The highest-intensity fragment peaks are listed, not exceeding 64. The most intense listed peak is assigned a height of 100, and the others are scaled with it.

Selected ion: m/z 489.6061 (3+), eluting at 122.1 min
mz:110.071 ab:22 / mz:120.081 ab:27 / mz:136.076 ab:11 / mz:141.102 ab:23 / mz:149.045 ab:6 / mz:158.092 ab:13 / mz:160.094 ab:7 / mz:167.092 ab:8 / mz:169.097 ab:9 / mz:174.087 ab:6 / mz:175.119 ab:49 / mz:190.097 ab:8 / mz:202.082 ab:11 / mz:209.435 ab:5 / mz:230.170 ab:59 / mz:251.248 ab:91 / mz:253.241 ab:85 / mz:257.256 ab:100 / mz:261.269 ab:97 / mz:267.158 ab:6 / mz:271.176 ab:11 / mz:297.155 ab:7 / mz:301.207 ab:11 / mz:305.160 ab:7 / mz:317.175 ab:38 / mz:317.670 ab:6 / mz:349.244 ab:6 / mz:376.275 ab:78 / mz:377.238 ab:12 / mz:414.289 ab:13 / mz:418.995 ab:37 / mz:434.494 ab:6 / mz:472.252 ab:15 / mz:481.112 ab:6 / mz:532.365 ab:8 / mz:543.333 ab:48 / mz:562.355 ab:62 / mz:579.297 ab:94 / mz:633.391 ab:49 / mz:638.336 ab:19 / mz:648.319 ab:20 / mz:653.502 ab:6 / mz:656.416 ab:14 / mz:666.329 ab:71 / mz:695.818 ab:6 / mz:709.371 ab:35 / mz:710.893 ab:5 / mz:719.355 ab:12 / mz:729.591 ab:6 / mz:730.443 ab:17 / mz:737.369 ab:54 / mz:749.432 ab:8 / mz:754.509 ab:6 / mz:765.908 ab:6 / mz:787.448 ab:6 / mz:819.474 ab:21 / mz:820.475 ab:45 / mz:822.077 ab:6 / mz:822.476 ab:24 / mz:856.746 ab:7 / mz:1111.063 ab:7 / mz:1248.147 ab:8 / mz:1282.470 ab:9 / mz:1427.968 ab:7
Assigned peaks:
376.275: y1 +K[+229.1629]
562.355: y2 +W
633.391: y3 +A
730.443: y4 +P
377.238: b1 +[+229.1629]-F
579.297: b3 +SD
666.329: b4 +S
737.369: b5 +A
648.319: b4-18
719.355: b5-18
349.244: a1
638.336: a4
709.371: a5
120.081: imm(F)
230.170: tag ion
Proposed sequence: [+229.1629]-FSDSAPAWK[+229.1629] (prob. 99%)
Precursor mass error: -0.4 ppm | Share of listed intensity explained: 39% | Backbone bonds with an ion: 7 of 8 | Source protein: Chromo domain-containing protein (MGAL_10B082718, A0A8B6CJE0) | Protein's organism: Mytilus galloprovincialis | Neutral mass: 1465.796 Da | Order not fixed by the main ion series: S2-D3

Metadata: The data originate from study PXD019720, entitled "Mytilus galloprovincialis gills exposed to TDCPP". The sample under study is from Mytilus galloprovincialis. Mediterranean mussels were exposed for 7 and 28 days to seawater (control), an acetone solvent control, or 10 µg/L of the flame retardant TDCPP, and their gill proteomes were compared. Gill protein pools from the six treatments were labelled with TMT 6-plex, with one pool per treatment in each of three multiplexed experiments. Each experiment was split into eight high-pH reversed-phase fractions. Sample conditions: run type: fraction series; material: gills; mixed conditions: control, solvent control (acetone) and TDCPP 10 µg/L at 7 and 28 days; extract: high pH reversed-phase peptide fraction; fraction: fraction 6. The proteins were cleaved with trypsin. The spectra were recorded on LTQ Orbitrap Elite.